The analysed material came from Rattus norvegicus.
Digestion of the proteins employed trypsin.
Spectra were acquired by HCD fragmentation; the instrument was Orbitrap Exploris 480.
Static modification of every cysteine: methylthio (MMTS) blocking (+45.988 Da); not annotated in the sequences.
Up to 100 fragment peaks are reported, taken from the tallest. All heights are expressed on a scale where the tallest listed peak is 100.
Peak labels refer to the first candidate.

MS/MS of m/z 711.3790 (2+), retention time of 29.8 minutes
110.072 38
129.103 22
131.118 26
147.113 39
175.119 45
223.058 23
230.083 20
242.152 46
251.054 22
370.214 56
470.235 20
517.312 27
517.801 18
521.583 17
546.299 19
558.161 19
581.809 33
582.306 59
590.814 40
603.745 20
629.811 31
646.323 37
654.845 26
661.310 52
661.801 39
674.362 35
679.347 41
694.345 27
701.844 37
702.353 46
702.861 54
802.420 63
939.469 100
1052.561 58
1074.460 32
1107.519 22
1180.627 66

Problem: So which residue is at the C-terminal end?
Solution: Residue: arginine (R).

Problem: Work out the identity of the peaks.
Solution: y7 at 939.47; y9 at 1180.63; y6 at 802.42; y9-NH3(2+) at 582.31; y8 at 1052.56; b3 at 370.21; precursor-NH3(2+) at 702.86; b2 at 242.15; y1 at 175.12; y9(2+) at 590.81; H immonium at 110.07; y10-NH3(2+) at 646.32; y5 at 674.36; y9-H2O(2+) at 581.81; y10(2+) at 654.85; y7(2+) at 470.24; y4 at 546.30

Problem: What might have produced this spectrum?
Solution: LQQLHQQELER (very high, 99%)

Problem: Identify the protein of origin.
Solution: GRIP and coiled-coil domain-containing protein 1 (Gcc1, A6IEA5), residues 559 to 569.

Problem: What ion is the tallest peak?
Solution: For m/z 939.469, the assignment is y7: the last 7 residues (HQQELER), charge 1+.

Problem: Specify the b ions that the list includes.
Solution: b2 and b3.